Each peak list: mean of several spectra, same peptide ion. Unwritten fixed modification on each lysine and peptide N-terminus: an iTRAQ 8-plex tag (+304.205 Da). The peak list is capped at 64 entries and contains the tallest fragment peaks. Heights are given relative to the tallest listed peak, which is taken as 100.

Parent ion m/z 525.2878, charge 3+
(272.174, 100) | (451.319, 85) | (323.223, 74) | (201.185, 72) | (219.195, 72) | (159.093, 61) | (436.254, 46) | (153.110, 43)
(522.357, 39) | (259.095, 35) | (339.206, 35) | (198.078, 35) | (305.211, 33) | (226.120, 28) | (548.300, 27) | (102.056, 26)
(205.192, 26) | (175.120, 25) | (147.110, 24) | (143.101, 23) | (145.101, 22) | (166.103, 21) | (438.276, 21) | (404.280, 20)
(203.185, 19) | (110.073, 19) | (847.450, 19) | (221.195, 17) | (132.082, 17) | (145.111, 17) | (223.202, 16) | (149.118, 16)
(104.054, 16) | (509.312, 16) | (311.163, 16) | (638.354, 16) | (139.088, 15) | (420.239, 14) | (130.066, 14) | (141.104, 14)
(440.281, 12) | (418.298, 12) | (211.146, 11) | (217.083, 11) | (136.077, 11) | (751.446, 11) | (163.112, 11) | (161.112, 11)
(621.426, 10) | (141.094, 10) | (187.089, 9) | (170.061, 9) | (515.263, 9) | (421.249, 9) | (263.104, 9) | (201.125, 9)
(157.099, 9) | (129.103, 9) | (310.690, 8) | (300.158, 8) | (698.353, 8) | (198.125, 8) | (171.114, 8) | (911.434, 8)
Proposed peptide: N[Deamidated]QIADLVGADPR [0.90]
Formula: C60[13C]7H112N19[15N]O23; Protein match: Cysteine desulfurase IscS (iscS, P0A6B7); Protein positions: 56-67
Ion assignments:
272.174	y2
305.211	intact tag
548.300	b2
175.120	y1
847.450	b5
420.239	b1
515.263	y5
421.249	b1 13C

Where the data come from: Sample species: Escherichia coli. Ion dissociation was performed by HCD.